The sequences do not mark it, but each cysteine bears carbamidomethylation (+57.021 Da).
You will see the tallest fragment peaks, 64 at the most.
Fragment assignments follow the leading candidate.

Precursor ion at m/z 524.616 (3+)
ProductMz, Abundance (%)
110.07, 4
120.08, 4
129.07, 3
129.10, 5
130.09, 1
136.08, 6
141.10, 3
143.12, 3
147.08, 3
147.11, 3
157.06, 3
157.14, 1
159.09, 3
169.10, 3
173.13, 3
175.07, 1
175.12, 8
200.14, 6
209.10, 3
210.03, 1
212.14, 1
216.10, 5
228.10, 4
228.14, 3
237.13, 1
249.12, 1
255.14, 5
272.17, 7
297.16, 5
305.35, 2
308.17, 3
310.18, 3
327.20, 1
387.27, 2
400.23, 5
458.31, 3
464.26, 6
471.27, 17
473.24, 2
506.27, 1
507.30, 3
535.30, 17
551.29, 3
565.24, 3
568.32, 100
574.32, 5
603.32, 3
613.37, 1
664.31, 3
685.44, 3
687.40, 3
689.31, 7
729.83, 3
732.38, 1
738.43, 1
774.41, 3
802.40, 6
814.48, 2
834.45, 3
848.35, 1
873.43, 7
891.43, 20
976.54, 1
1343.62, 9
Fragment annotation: y1 at 175.12, y2 at 272.17, y3 at 400.23, y4 at 471.27, y5 at 568.32, y7 at 738.43, b2 at 228.14, b3 at 327.20, b4 at 464.26, b5 at 535.30, b9 at 891.43, y2-NH3 at 255.14, b3-NH3 at 310.18, b9-H2O at 873.43, a2 at 200.14, a5 at 507.30, internal-AP-CO at 141.10, internal-AP at 169.10, internal-HA at 209.10, internal-VH at 237.13, internal-PAQ at 297.16, internal-VHA at 308.17, imm. H at 110.07
First choice: NLVHAPSDGLPAQPR
Chance of being right: 0.99
Formula: C68H110N22O21; Calculated monoisotopic mass: 1570.8216 Da; Intensity explained: 65%; Neutral mass: 1570.826 Da

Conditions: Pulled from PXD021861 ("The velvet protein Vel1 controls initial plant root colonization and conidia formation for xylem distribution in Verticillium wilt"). The sample originates from Verticillium dahliae JR2. Conditions of this sample: strain: JR2; material: mycelium; medium: potato dextrose medium; time: 72 h growth; extract: GFP-Trap affinity pull-down. Proteins were proteolysed with trypsin. The data come from Q Exactive HF. Peaks come from MaxQuant's processed lists, in which most multiply charged fragments are given as 1+.